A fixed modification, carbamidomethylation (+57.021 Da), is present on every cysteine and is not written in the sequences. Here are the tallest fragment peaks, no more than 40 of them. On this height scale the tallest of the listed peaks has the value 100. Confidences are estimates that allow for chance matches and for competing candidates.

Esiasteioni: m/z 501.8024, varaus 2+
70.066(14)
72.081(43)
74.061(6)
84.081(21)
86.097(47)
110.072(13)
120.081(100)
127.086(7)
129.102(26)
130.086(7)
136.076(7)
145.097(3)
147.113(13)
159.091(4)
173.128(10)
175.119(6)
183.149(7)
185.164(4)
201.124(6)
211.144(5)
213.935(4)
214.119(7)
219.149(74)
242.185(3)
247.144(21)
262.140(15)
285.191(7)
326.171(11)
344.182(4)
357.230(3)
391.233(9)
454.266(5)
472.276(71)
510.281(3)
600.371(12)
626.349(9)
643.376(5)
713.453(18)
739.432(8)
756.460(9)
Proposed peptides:
1. FVIK(+43.01)PIDK (prob. 90%)
PTMs: carbamylation on K4; Chemical formula: C48H79N11O12; Theoretical neutral mass: 1001.5910 Da; Backbone bonds with an ion: 5 of 7; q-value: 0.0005; From protein: FERM domain-containing protein (DPMN_055454, A0A9D4CQT9); Location: 255-262; Observed mass: 1001.590 Da
Peak assignments: 70.066: imm(P); 72.081: imm(V); 84.081: imm(K-NH3); 86.097: imm(L/I); 120.081: imm(F); 129.102: y1-H2O; 130.086: y1-NH3; 147.113: y1; 183.149: PI-CO internal; 211.144: PI internal; 219.149: a2; 247.144: b2; 262.140: y2; 285.191: IK(+43.01) internal; 326.171: PID internal; 454.266: y4-H2O; 472.276: y4; 626.349: y5-NH3; 643.376: y5; 739.432: y6-NH3; 756.460: y6

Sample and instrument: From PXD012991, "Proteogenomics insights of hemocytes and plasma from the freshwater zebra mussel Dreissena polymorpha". Sample: Dreissena polymorpha. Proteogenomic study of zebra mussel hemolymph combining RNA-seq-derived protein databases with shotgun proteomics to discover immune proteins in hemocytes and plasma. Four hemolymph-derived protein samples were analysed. Protease: trypsin. The instrument was Q Exactive.